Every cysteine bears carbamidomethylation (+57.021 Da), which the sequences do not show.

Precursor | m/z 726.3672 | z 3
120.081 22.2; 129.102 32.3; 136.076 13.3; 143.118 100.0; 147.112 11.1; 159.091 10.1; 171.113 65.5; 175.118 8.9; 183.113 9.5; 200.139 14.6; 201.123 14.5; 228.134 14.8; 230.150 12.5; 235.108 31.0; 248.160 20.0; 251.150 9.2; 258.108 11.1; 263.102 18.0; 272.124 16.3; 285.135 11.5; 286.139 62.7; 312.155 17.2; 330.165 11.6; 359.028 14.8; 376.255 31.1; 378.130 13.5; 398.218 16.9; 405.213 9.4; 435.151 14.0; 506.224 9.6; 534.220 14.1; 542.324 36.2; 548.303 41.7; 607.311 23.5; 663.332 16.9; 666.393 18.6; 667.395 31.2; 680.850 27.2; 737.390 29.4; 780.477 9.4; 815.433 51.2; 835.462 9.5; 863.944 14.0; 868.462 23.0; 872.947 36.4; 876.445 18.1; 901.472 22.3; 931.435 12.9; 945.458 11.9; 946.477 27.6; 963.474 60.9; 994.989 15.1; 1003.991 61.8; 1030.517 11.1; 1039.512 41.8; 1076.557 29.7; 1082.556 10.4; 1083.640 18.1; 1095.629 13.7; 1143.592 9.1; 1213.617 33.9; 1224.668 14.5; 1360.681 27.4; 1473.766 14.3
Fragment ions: y1 +K (147.112), y2 +T (248.160), y3 +K (376.255), y5 +GD (548.303), y6 +N[Deamidated] (663.332), y8 +NV (876.445), y9 +S (963.474), y10 +I (1076.557), y11 +H (1213.617), y11++ (607.311), y12 +F (1360.681), y12++ (680.850), y13 +L (1473.766), y13++ (737.390), y15++ +GV (815.433), y16++ +D (872.947), y17++ +F (946.477), y18++ +D (1003.991), y19++ +A (1039.512), b2 +VA (171.113), b3 +D (286.139), y1-H2O (129.102), y2-H2O (230.150), y9-H2O (945.458), y16-H2O++ (863.944), y18-H2O++ (994.989), a2 (143.118), internal IS-H2O (183.113), internal IS (201.123), internal DF-CO (235.108), internal HI (251.150), internal DF (263.102), internal DGV (272.124), internal FH (285.135), internal DFD (378.130), internal LFH (398.218), internal DFDG (435.151), Imm-F (120.081)
Matches:
* VADFDGVLFHISNVN[Deamidated]GDKTK: almost certain
Mods: deamidation on N15
Theoretical neutral mass: 2176.0800 Da
Precursor mass error: -0.1 ppm
Explained intensity: 74%
Backbone bonds with an ion: 16 of 19
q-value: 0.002
Residues whose order the peaks leave open: G6-V7, N13-V14, G16-D17

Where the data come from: Cleaved with trypsin. Recorded on Orbitrap Fusion.